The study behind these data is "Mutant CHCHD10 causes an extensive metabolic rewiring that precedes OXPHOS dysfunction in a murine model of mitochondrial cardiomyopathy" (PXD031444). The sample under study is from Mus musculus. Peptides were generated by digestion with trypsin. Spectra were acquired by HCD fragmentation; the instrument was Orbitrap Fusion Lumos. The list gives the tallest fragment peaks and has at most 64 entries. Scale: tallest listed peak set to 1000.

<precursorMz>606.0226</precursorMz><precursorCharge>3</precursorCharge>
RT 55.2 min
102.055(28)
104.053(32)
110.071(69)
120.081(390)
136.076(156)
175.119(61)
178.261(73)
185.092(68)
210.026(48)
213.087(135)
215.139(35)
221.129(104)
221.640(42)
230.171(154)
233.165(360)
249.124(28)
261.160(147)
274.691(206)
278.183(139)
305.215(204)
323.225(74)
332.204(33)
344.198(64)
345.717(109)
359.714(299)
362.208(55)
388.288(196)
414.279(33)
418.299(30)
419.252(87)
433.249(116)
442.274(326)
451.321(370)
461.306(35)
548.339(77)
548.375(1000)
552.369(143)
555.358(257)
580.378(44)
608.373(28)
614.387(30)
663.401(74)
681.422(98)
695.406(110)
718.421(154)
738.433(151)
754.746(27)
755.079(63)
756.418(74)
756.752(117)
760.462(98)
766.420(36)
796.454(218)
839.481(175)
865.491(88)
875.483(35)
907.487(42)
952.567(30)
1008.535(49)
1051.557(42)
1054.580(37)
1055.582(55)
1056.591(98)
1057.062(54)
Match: FLTFK[+304.2071]DPDPK[+304.2071] (99%)
Mods: a TMTpro tag on K5 and a TMTpro tag on K10
Formula: C74[13C]14H136N14[15N]4O22
Backbone bonds with an ion: 6 of 9
Observed mass: 1815.046 Da
Peaks accounted for:
120.081: immonium F
233.165: a2
261.160: b2
274.691: y2²⁺
305.215: cleaved tag
332.204: y3²⁺
344.198: b3-H2O
362.208: b3
451.321: y1
548.375: y2
663.401: y3
681.422: TFK[+304.2071] internal
695.406: FK[+304.2071]D internal
796.454: TFK[+304.2071]D internal
875.483: y5